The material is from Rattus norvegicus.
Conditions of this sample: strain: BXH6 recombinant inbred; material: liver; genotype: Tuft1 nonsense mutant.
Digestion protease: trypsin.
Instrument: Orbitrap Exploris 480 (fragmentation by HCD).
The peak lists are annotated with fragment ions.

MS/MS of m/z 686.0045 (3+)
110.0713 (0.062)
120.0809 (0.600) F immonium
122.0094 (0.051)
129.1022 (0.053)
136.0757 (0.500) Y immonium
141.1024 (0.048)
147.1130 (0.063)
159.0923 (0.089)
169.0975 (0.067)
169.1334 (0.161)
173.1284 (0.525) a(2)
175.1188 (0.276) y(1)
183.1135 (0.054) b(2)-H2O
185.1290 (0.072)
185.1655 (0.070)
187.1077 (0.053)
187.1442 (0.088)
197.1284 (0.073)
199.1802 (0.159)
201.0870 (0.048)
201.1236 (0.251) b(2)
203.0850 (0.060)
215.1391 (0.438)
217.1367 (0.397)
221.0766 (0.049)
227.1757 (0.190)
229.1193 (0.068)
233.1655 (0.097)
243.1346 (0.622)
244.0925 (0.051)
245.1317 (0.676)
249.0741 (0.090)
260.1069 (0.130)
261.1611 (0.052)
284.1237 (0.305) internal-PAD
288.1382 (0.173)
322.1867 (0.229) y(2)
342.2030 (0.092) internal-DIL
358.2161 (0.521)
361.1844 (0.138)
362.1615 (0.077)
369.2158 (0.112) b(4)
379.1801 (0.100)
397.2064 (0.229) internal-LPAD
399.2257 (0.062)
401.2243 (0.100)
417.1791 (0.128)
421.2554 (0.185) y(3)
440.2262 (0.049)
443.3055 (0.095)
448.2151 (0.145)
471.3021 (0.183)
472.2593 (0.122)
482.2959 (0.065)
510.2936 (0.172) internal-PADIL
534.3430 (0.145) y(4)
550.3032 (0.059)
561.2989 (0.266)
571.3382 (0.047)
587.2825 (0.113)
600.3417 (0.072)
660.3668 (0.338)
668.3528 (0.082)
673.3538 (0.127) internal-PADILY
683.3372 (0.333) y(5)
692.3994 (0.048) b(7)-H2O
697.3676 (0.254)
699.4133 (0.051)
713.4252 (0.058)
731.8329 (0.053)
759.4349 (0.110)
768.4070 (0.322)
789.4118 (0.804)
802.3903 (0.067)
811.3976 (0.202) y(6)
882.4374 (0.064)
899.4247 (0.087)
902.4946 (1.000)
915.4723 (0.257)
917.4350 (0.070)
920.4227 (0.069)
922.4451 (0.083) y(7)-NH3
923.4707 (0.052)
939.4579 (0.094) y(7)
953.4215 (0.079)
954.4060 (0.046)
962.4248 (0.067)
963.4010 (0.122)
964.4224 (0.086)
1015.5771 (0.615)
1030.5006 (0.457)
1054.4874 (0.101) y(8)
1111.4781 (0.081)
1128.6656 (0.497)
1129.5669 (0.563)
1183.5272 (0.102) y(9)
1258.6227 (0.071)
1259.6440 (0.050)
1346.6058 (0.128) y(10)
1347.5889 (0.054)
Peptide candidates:
- SLPADILYEDQQC[+45.9877]LVFR	0.99
Molecular formula: C91H142N22O28S2 | Calculated mass: 2054.9805 Da | Error: +5.4 ppm | Share of listed intensity explained: 27% | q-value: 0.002 | Neutral mass: 2054.992 Da | Order not shown by the fragments: S1-L2, P3-A4, D5-L7
Further peaks fit a co-eluting peptide: LMLLLEVISGER, 2+, precursor 686.90. Ions: 245.1317 (b(2)), 358.2161 (b(3)), 361.1844 (y(3)), 448.2151 (y(4)), 471.3021 (b(4)), 561.2989 (y(5)), 660.3668 (y(6)), 713.4252 (b(6)), 789.4118 (y(7)), 902.4946 (y(8)), 1015.5771 (y(9)), 1128.6656 (y(10))